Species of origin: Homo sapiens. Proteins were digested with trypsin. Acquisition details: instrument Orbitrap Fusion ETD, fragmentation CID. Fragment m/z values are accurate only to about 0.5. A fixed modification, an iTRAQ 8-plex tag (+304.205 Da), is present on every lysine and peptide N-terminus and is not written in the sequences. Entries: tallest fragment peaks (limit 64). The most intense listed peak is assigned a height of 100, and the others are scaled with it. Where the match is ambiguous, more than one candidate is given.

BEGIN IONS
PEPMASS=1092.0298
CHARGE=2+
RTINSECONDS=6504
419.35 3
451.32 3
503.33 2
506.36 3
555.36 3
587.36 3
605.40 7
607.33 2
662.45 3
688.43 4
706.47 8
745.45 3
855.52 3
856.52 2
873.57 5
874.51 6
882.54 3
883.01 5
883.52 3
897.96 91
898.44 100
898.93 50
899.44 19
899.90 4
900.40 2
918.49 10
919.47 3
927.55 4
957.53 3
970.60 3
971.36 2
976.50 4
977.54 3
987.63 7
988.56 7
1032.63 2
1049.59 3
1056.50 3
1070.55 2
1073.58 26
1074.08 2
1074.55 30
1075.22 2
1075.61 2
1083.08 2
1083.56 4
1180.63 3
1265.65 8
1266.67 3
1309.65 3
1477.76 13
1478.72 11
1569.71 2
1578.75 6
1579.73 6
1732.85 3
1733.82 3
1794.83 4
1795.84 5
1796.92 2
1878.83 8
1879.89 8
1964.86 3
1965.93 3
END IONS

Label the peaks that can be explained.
[(419.35, "b1"), (451.32, "y1"), (506.36, "b2"), (587.36, "b3-H2O"), (605.40, "b3"), (688.43, "b4-H2O"), (706.47, "b4"), (745.45, "y3"), (874.51, "y4"), (883.01, "y12(2+)"), (918.49, "b6"), (919.47, "b6 isotope"), (1032.63, "b7-NH3"), (1049.59, "b7"), (1083.08, "precursor-H2O(2+)"), (1180.63, "b8"), (1265.65, "y7"), (1266.67, "y7 isotope"), (1309.65, "b9"), (1477.76, "y9"), (1478.72, "y9 isotope"), (1569.71, "b11"), (1578.75, "y10"), (1579.73, "y10 isotope"), (1732.85, "b12"), (1733.82, "b12 isotope")]

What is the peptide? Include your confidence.
NSVTPDMMEEMYK
Certainty: 0.99

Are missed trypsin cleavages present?
None.

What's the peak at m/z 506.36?
m/z 506.36 represents b2, namely the first 2 residues (NS), charge 1+.

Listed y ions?
y1, y3, y4, y7, y9, y10 and y12.

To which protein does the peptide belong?
Large ribosomal subunit protein uL18 (RPL5, P46777), residues 229 to 241.